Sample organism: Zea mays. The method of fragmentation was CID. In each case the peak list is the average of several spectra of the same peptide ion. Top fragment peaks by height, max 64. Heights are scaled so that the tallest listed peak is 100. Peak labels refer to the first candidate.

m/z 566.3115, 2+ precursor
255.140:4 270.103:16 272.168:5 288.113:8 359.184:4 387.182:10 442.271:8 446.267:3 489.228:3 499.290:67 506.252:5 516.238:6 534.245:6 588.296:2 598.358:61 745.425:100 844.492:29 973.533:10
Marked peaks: y2 +PR at 272.168 | y4 +GL at 442.271 | y5 +G at 499.290 | y6 +V at 598.358 | y7 +F at 745.425 | y8 +V at 844.492 | y9 +E at 973.533 | b3 +GTE at 288.113 | b4 +V at 387.182 | b5 +F at 534.245 | y2-NH3 at 255.140 | b3-H2O at 270.103 | b5-H2O at 516.238 | a4 at 359.184 | a5 at 506.252
Putative peptide: GTEVFVGGLPR - almost certain
Mods: none; Monoisotopic mass: 1130.6084 Da; Matched intensity: 98%